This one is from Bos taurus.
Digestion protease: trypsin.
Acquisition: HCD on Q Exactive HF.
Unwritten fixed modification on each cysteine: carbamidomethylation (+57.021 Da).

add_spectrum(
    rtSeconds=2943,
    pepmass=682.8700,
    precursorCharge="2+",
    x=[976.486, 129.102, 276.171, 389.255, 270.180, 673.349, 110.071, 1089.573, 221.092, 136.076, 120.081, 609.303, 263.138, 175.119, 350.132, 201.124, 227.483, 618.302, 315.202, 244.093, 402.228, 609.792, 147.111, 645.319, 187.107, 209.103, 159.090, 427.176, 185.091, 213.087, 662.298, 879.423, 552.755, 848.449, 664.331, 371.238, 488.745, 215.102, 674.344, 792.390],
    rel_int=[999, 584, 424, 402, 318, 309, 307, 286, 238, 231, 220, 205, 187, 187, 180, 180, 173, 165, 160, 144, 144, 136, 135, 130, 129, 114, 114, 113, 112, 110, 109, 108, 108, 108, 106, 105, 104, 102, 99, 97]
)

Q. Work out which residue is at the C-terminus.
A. Lysine, symbol K.

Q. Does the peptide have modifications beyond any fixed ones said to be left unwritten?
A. No modification to report.

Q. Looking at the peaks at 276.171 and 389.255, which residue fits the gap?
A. The residue mass of leucine or isoleucine (L/I) is 113.084, which matches the gap of 113.084.

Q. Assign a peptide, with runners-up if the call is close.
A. FKLPSFGWSPAK (high)

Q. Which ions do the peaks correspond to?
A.
- 976.486: y9
- 129.102: y1-H2O
- 276.171: b2
- 389.255: b3
- 1089.573: y10
- 120.081: immonium F
- 201.124: y2-NH3
- 315.202: y3
- 402.228: y4
- 147.111: y1
- 159.090: immonium W
- 185.091: internal-PS
- 879.423: y8
- 371.238: b3-H2O
- 488.745: y9(2+)
- 792.390: y7

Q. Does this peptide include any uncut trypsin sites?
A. 1, located after K2.

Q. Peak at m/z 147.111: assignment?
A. That's y1 at m/z 147.111, in other words the last residue (K), charge 1+.

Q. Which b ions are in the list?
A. b2 and b3.

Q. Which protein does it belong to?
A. AHNAK nucleoprotein 2 (AHNAK2, A0A3Q1MK97), residues 452 to 463.